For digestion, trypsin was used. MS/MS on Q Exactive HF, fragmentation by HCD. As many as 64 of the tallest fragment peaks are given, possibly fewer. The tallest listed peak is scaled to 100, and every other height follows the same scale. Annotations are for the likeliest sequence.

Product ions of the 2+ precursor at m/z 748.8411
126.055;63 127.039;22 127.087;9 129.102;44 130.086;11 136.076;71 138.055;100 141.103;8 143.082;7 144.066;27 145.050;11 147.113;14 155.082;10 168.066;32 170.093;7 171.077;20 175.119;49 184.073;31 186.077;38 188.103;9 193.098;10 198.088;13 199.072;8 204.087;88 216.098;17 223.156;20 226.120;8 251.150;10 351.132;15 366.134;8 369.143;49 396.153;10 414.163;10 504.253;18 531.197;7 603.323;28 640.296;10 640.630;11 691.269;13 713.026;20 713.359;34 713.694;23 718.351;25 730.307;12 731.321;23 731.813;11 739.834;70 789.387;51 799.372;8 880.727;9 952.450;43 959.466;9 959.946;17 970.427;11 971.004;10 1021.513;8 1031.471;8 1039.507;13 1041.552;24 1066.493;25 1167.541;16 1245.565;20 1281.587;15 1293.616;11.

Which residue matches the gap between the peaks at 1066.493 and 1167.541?
Measured gap 101.048 versus residue mass 101.048: a match to threonine (T).

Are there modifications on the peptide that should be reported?
No, none.

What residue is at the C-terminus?
Residue: arginine (R).

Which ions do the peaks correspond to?
175.119  y(1)
603.323  y(5)
718.351  y(6)
789.387  y(7)
952.450  y(8)
1066.493  y(9)
1167.541  y(10)
1281.587  y(11)
216.098  b(2)
198.088  b(2)-H2O
199.072  b(2)-NH3
414.163  b(4)-NH3
691.269  b(6)-NH3
188.103  a(2)
739.834  parent-H2O²⁺
136.076  Imm-Y

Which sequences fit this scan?
QSNTNYADQNSVR
Assignment confidence: secure, 99%